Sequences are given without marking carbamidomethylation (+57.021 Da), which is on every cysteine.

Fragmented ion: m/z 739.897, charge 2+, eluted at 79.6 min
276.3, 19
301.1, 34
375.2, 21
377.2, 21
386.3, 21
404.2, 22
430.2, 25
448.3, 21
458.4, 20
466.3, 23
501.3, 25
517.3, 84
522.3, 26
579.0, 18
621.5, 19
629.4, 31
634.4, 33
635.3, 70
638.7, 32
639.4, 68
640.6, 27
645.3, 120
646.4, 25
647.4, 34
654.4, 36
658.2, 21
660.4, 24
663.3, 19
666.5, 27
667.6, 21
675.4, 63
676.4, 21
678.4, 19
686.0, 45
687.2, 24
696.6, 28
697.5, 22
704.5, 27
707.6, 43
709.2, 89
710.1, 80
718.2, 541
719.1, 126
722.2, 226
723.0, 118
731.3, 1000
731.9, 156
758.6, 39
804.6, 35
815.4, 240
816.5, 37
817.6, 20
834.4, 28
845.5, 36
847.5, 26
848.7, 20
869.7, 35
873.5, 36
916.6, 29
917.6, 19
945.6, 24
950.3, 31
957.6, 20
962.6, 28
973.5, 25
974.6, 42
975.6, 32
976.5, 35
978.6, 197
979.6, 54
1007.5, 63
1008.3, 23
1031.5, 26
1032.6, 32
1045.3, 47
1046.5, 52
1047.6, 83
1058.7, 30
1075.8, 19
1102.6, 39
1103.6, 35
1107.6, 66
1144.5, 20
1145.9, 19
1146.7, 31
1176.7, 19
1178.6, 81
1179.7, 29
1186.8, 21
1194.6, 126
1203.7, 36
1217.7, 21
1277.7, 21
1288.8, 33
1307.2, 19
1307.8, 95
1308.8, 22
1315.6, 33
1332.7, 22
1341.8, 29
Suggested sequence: [Carbamyl]-KLSEYGLQLQEK, likely; K[Carbamyl]LSEYGLQLQEK, unlikely
Same sequence; the site is what is uncertain.
Measured neutral mass: 1477.779 Da
Interpreted peaks (first sequence): y3 404.2 | y4 517.3 | y5 645.3 | y7 815.4 | y8 978.6 | y9 1107.6 | y10 1194.6 | y11 1307.8 | b4 501.3 | b7 834.4 | b8 962.6 | b10 1203.7 | b11 1332.7 | y3-H2O 386.3 | b5-NH3 647.4 | b11-NH3 1315.6 | a9 1047.6 | p-H2O²⁺ 731.3 | y8 iso1 979.6 | y11 iso1 1308.8

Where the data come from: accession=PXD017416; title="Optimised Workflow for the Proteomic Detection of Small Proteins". In terms of species, the sample is from Bacillus subtilis subsp. subtilis str. 168. Recorded for this sample: strain: 168 trp+; material: cells; extract: Lys-C digest; method: LTQ Orbitrap Elite, CID. Method used for fragmentation: CID. Low-resolution MS/MS; allow 0.5 m/z on fragment masses.